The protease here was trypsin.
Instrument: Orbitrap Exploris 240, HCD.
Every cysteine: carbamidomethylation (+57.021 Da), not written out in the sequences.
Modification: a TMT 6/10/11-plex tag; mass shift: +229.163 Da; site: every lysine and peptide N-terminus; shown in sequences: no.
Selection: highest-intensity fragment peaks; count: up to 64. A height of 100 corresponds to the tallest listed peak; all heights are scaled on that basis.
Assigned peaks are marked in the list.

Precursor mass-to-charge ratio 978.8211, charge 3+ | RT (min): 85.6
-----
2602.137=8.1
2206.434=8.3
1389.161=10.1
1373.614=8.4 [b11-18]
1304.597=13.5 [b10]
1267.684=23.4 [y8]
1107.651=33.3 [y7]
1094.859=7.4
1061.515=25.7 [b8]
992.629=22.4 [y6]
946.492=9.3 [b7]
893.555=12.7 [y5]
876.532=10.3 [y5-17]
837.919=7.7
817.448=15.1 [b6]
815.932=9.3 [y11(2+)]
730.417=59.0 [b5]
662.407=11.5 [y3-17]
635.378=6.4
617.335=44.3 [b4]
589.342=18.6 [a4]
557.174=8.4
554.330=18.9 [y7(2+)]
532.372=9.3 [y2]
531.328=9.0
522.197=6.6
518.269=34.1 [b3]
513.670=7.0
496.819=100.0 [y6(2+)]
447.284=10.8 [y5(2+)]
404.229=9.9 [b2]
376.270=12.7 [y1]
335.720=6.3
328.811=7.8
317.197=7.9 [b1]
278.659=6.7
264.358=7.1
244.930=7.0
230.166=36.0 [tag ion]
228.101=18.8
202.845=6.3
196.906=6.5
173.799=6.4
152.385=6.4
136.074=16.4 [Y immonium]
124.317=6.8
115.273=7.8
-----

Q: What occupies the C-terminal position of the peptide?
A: K, lysine.

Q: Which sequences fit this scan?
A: SSNVLSEDQDSYLCN(deam)VTLFRK
Confidence: confident
Alternative assignments: none

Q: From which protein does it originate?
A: V-type proton ATPase subunit C 1 (Atp6v1c1, Q9Z1G3), residues 212 to 232.

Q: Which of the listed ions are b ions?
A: b1, b2, b3, b4, b5, b6, b7, b8 and b10.